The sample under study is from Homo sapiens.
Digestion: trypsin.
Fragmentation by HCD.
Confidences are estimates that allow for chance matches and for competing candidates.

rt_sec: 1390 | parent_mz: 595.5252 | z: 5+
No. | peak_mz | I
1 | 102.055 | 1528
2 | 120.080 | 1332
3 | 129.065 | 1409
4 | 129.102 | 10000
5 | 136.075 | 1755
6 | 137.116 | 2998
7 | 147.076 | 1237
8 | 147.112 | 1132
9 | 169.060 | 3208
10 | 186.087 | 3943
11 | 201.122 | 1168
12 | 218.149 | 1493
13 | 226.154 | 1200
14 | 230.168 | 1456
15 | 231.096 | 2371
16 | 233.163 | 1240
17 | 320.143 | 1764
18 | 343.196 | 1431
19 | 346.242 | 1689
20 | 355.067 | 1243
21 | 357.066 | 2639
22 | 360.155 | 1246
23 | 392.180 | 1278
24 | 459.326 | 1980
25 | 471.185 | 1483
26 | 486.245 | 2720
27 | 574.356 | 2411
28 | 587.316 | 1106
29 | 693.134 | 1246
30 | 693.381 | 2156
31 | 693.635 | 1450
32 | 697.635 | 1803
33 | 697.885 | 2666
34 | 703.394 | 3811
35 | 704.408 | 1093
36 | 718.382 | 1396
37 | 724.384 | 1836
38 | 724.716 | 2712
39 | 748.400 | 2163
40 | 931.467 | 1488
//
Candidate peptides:
1) GQESFKKQEKTPKTPKGPSSVEDIKAK with an M+1 precursor: good, 90%
Elemental formula: C130H218N36O43
Monoisotopic mass: 2971.5978 Da
Matched intensity: 50%
Backbone bonds with an ion: 8 of 26
Measured neutral mass: 2972.590 Da (M+1 peak)
Order taken from the database: G1-Q2, E3-S20
Peak annotations: {"102.055": "imm E", "120.080": "imm F", "129.102": "y1-H2O", "147.112": "y1", "169.060": "b2-NH3", "186.087": "b2", "201.122": "y2-NH3", "218.149": "y2", "230.168": "y4 2+", "343.196": "y6-H2O 2+", "346.242": "y3", "459.326": "y4", "574.356": "y5", "703.394": "y6", "724.384": "b20 3+", "724.716": "b20 3+ M+1"}